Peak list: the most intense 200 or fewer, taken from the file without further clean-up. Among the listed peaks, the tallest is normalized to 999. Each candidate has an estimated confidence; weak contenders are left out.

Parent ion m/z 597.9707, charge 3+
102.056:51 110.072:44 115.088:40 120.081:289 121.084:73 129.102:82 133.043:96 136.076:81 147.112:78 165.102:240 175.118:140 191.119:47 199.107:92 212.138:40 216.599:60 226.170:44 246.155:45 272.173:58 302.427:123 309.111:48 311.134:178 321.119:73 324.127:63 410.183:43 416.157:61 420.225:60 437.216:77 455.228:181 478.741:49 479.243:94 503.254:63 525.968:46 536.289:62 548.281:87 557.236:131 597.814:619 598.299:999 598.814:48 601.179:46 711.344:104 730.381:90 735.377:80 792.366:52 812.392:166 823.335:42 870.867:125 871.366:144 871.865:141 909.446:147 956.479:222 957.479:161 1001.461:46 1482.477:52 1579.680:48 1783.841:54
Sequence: EH[Carbamidomethyl]LVQATPENLQEAR
Certainty: toss-up
Not ruled out: [Carbamidomethyl]-EHLVQATPENLQEAR - long shot; E[Carbamidomethyl]HLVQATPENLQEAR - long shot
Localization is not certain.
Measured neutral mass: 1790.890 Da
Ion assignments for the first candidate:
* 102.056 = a(1)
* 110.072 = H immonium
* 175.118 = y(1)
* 246.155 = y(2)
* 324.127 = b(2)
* 437.216 = b(3)
* 478.741 = y(8)++
* 503.254 = y(4)
* 730.381 = y(6)
* 735.377 = b(6)
* 956.479 = y(8)
* 957.479 = y(8) M+1

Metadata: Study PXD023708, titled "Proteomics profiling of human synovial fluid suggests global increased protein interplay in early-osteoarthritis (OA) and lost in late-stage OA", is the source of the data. Sample species: Homo sapiens. Experimental condition: material: synovial fluid; clinical group: knee osteoarthritis. Digestion enzyme: trypsin. Mass spectrometer Q Exactive HF-X, fragmentation HCD.